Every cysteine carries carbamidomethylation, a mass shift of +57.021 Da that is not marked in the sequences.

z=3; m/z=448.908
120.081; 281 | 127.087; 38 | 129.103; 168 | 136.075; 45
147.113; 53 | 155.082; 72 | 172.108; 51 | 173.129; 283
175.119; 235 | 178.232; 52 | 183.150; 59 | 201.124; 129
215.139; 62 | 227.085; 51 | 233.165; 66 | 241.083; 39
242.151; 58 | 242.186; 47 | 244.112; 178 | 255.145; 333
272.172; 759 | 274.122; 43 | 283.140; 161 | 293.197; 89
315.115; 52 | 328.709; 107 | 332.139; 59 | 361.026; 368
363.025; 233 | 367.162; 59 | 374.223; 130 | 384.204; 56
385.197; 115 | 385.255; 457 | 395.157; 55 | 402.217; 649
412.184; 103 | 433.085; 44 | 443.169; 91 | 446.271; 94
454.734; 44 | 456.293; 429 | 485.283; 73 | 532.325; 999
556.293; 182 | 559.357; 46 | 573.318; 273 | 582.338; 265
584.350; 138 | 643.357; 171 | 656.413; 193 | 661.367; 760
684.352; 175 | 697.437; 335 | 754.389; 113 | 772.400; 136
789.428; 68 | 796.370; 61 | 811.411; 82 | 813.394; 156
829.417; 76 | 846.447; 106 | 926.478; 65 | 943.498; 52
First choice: KICPGQEFLPR
Assignment confidence: very strong
Formula: C60H97N17O16S
Monoisotopic mass: 1343.7020 Da
Explained intensity: 59%
Bonds covered: 9 of 10
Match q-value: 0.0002
Protein's organism: Trichoplusia ni
Order not fixed by the main ion series: K1-I2
Peaks accounted for:
120.081; 281 (Imm-F) | 127.087; 38 (int PG-CO) | 129.103; 168 (unassigned) | 136.075; 45 (unassigned)
147.113; 53 (unassigned) | 155.082; 72 (int PG) | 172.108; 51 (unassigned) | 173.129; 283 (unassigned)
175.119; 235 (y1) | 178.232; 52 (unassigned) | 183.150; 59 (unassigned) | 201.124; 129 (unassigned)
215.139; 62 (unassigned) | 227.085; 51 (unassigned) | 233.165; 66 (unassigned) | 241.083; 39 (unassigned)
242.151; 58 (unassigned) | 242.186; 47 (b2) | 244.112; 178 (unassigned) | 255.145; 333 (y2-NH3)
272.172; 759 (y2) | 274.122; 43 (int IC) | 283.140; 161 (int PGQ) | 293.197; 89 (unassigned)
315.115; 52 (int CPG) | 328.709; 107 (unassigned) | 332.139; 59 (unassigned) | 361.026; 368 (unassigned)
363.025; 233 (unassigned) | 367.162; 59 (unassigned) | 374.223; 130 (a3) | 384.204; 56 (b3-H2O)
385.197; 115 (unassigned) | 385.255; 457 (y3) | 395.157; 55 (unassigned) | 402.217; 649 (b3)
412.184; 103 (int PGQE) | 433.085; 44 (unassigned) | 443.169; 91 (int CPGQ) | 446.271; 94 (unassigned)
454.734; 44 (unassigned) | 456.293; 429 (unassigned) | 485.283; 73 (unassigned) | 532.325; 999 (y4)
556.293; 182 (b5) | 559.357; 46 (unassigned) | 573.318; 273 (unassigned) | 582.338; 265 (unassigned)
584.350; 138 (unassigned) | 643.357; 171 (y5-H2O) | 656.413; 193 (unassigned) | 661.367; 760 (y5)
684.352; 175 (b6) | 697.437; 335 (unassigned) | 754.389; 113 (unassigned) | 772.400; 136 (y6-NH3)
789.428; 68 (y6) | 796.370; 61 (b7-NH3) | 811.411; 82 (unassigned) | 813.394; 156 (b7)
829.417; 76 (y7-NH3) | 846.447; 106 (y7) | 926.478; 65 (y8-NH3) | 943.498; 52 (y8)

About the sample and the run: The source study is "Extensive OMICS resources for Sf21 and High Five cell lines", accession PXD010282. Species in the dataset: Spodoptera frugiperda and Trichoplusia ni. The sample: strain: High Five; material: cells; extract: tryptic peptides, high pH reversed-phase prefractionated; method: MaxQuant Andromeda peak list, HCD FTMS. Protease: trypsin. Processing: isotope clusters collapsed and converted to charge 1; other peaks left as measured.